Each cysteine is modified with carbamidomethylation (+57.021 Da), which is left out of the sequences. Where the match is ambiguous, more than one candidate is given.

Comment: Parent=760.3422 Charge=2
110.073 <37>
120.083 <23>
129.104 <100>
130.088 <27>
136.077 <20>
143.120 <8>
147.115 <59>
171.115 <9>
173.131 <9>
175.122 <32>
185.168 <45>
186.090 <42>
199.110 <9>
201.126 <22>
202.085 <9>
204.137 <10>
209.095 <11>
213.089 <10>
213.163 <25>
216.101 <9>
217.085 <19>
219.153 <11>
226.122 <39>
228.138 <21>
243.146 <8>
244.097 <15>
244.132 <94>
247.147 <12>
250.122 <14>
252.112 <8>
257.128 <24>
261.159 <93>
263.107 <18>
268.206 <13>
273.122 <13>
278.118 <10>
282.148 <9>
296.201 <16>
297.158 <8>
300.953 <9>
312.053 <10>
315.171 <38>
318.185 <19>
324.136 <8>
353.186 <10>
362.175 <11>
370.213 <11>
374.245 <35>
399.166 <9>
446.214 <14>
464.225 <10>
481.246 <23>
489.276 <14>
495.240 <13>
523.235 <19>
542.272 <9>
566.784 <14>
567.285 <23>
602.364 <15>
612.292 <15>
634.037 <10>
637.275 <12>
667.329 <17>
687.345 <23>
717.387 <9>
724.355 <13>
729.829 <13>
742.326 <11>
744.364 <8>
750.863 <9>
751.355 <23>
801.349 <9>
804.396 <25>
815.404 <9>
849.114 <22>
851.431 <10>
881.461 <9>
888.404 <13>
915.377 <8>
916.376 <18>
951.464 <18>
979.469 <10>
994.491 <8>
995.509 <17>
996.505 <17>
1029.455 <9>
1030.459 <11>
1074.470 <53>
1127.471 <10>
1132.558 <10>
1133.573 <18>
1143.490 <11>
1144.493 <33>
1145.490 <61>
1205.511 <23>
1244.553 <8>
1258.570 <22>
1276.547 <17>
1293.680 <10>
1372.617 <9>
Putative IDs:
1. SGVAMGEEFMYNGK: 99%
Formula: C65H98N16O22S2 | Theoretical neutral mass: 1518.6483 Da | Mass error: +14.2 ppm | Share of listed intensity explained: 33% | From protein: ATP synthase subunit alpha (atpA, A0A1D2K0N9) | Location: 241-254 | Organism: Brochothrix thermosphacta | Precursor neutral mass: 1518.670 Da | Specificity: one end was not made by the enzyme | Order not shown by the fragments: S1-V3, G6-E7, E8-F9
Assignments: 147.115 y1, 204.137 y2, 318.185 y3, 481.246 y4, 612.292 y5, 888.404 y7, 1074.470 y9, 1205.511 y10, 1276.547 y11, 244.132 b3, 315.171 b4, 446.214 b5, 129.104 y1-H2O, 130.088 y1-NH3, 464.225 y4-NH3, 742.326 y6-NH3, 226.122 b3-H2O, 297.158 b4-H2O, 228.138 GVA internal, 120.083 immonium F, 136.077 immonium Y

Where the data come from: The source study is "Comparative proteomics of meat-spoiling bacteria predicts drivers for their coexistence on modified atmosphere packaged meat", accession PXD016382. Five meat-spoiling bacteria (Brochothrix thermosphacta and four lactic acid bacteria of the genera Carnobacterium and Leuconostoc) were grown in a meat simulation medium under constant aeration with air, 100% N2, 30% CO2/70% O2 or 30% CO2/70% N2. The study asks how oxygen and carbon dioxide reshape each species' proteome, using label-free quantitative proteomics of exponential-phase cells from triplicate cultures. Recorded for this sample: material: bacterial cells; medium: meat simulation medium; time: exponential growth phase. The sample was digested using trypsin. MS instrument: Q Exactive HF-X | fragmentation: HCD.